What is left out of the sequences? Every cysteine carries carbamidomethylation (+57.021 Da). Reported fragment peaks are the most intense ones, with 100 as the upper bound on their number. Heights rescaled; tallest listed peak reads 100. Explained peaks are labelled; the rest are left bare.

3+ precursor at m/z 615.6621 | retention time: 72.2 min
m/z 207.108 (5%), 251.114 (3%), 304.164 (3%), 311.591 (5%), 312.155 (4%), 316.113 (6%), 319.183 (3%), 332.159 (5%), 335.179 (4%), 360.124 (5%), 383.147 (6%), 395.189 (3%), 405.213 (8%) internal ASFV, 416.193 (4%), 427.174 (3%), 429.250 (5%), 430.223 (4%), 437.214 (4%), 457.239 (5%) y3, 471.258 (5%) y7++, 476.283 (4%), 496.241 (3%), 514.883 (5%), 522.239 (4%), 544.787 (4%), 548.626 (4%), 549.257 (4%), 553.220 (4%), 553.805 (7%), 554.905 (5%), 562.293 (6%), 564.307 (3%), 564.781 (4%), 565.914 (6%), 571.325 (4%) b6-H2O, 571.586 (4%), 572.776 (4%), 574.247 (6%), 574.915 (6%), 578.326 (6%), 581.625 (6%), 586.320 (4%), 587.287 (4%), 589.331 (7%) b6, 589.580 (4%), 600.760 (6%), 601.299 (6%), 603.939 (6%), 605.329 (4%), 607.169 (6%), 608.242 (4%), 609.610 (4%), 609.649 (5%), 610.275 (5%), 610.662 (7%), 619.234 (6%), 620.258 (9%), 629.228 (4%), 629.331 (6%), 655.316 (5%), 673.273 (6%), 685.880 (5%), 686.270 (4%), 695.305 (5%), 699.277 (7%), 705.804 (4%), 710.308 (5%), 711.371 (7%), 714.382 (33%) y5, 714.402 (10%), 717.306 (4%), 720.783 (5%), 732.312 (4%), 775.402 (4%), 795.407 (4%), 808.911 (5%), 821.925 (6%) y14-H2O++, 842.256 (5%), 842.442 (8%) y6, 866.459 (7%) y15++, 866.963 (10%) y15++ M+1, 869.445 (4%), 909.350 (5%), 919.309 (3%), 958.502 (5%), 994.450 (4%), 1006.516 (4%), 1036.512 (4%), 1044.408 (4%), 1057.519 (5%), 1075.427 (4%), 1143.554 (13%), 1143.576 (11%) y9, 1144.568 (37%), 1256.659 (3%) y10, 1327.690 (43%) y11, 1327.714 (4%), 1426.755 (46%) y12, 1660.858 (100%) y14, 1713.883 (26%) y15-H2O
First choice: LASFVAISDVQKEYFK (prob. 99%)
Mods: none; Calculated monoisotopic mass: 1843.9720 Da; Share of listed intensity explained: 42%; Bonds covered: 10 of 15; Observed mass: 1843.964 Da; Order taken from the database: S3-F4, S8-D9, K12-E13, Y14-K16

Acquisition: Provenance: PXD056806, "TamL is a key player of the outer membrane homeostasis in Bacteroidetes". Source organism: Flavobacterium johnsoniae. Conditions of this sample: medium: CYE medium. Protease used: trypsin. Acquired on timsTOF Pro.